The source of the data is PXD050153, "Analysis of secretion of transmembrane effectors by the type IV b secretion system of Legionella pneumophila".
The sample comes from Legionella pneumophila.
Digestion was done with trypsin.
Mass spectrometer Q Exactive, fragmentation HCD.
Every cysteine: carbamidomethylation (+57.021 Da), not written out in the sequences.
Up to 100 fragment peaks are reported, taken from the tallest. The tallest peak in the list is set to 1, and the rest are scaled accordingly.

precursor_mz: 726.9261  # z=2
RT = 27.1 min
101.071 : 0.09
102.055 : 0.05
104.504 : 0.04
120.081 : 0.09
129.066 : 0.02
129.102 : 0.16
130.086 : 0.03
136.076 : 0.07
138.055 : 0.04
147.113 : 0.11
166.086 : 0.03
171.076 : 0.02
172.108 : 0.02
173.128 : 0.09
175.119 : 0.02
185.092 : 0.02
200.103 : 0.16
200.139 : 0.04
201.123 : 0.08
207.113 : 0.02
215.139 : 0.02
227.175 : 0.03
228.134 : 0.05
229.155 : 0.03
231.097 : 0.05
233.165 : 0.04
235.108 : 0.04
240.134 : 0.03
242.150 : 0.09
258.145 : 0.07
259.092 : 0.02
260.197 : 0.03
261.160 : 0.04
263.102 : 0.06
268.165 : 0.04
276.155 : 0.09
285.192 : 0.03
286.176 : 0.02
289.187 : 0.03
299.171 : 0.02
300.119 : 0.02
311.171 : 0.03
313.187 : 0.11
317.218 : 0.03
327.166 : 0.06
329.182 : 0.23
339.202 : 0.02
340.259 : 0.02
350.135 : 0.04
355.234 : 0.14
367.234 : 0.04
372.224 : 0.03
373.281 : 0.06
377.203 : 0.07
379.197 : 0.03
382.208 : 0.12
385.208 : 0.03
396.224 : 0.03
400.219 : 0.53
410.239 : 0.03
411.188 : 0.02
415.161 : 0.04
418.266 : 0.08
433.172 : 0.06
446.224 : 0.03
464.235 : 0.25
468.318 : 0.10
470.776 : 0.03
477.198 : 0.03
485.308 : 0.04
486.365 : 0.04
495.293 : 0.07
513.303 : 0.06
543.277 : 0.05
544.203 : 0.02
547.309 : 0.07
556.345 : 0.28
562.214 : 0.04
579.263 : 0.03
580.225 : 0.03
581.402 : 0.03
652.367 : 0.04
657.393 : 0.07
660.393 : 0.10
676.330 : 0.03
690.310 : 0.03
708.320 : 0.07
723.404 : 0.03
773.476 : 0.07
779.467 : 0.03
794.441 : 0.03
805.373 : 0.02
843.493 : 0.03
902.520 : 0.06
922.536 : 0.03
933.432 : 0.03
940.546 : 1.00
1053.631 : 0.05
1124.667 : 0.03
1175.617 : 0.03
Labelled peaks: y1 +K 147.113, y3 +AA 289.187, y6 +PGI 556.345, y7 +T 657.393, y9 +SV 843.493, y10 +P 940.546, y10^2 470.776, y11 +I 1053.631, y12 +A 1124.667, b2 +TV 201.123, b3 +Q 329.182, b4 +A 400.219, b5 +I 513.303, y1-H2O 129.102, y1-NH3 130.086, y2-H2O 200.139, y10-H2O 922.536, b3-H2O 311.171, b4-H2O 382.208, b5-H2O 495.293, a2 173.128, a4 372.224, a5 485.308, internal QA-CO 172.108, internal PS 185.092, internal QA 200.103, internal VQ 228.134, internal GIA 242.150, internal PGI 268.165, internal VQA 299.171, internal QAI 313.187, internal PGIA 339.202, internal PSVT 385.208, internal QAIP 410.239, imm. Q 101.071
Match: TVQAIPSVTPGIAAK
Probability correct: 99%
Mods: none | Molecular formula: C65H113N17O20 | Calculated mass: 1451.8348 Da | Explained intensity: 56% | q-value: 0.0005 | Termini: one end was not made by the enzyme | Residues the ladder does not order: T1-V2, S7-V8, P10-I12